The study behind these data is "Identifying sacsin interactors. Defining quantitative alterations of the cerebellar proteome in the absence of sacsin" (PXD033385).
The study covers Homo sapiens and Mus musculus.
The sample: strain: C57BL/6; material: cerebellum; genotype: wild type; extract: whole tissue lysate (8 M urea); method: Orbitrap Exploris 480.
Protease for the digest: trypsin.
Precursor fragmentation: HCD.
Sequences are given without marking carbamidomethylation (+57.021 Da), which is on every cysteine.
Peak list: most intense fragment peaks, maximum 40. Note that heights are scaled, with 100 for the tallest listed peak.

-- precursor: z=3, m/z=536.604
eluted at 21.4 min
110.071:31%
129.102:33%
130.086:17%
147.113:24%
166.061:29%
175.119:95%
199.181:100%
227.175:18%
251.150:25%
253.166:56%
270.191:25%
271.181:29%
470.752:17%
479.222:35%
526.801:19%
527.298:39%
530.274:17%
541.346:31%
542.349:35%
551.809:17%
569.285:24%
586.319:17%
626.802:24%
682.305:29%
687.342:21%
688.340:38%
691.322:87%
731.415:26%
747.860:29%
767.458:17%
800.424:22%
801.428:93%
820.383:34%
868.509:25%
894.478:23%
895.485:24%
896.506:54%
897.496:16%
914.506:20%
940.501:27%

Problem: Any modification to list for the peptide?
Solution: Modifications to report: none.

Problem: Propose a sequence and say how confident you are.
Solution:
  LIEDNEYTARQGAK (99%)

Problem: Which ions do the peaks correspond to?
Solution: 129.102 is y1-H2O+; 130.086 is y1-NH3+; 147.113 is y1+; 199.181 is a2+; 227.175 is b2+; 569.285 is y10++; 626.802 is y11++; 691.322 is y12++; 731.415 is y7+; 747.860 is y13++; 894.478 is y8+; 895.485 is y8+ isotope

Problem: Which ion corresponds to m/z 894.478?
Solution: The ion y8+ gives the peak at m/z 894.478; it corresponds to the last 8 residues (YTARQGAK), charge 1+.